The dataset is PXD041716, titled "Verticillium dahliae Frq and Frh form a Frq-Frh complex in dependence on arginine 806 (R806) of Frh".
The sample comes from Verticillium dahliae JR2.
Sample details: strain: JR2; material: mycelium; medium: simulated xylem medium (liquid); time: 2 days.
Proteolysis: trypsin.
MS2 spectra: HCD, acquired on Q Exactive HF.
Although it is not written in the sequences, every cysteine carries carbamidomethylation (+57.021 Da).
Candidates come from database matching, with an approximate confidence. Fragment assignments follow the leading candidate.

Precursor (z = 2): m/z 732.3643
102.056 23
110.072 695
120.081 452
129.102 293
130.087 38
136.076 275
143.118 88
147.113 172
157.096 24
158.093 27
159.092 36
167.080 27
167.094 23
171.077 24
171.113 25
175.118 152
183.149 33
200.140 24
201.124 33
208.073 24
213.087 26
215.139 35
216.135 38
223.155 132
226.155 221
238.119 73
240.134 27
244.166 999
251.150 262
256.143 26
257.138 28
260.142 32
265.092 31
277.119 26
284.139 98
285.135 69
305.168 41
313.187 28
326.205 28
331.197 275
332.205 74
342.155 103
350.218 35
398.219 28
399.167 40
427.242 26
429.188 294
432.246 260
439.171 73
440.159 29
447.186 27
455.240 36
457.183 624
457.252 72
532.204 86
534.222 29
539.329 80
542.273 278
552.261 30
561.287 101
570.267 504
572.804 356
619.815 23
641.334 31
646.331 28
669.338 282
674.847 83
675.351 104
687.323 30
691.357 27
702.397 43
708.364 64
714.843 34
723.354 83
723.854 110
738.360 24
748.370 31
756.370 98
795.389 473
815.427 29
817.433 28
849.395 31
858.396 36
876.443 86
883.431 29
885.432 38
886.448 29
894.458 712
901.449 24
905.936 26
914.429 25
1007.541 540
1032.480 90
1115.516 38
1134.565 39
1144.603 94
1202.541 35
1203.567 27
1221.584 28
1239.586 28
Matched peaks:
147.113  y1
244.166  y2
331.197  y3
432.246  y4
561.287  y5
795.389  y7
894.458  y8
1007.541  y9
1144.603  y10
572.804  y10(2+)
674.847  y12(2+)
457.183  b4
570.267  b5
669.338  b6
756.370  b7
1032.480  b9
129.102  y1-H2O
130.087  y1-NH3
226.155  y2-H2O
313.187  y3-H2O
876.443  y8-H2O
439.171  b4-H2O
552.261  b5-H2O
738.360  b7-H2O
885.432  b8-H2O
1115.516  b10-H2O
1202.541  b11-H2O
429.188  a4
542.273  a5
723.354  precursor-H2O(2+)
723.854  precursor-NH3(2+)
223.155  HL-CO internal
251.150  HL internal
257.138  FH-CO internal
277.119  FE internal
285.135  FH internal
342.155  GFH internal
350.218  HLV internal
398.219  FHL internal
455.240  GFHL internal
102.056  imm E
110.072  imm H
120.081  imm F
675.351  y12(2+) isotope
Proposed peptide: DGFHLVSFETSPK [high, 99%]
Modified residues: none
Monoisotopic mass: 1462.7092 Da
Precursor mass error: +3.3 ppm
Intensity explained: 79%
Bond coverage: 11 of 12
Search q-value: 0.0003
Observed mass: 1462.714 Da
Order taken from the database: G2-F3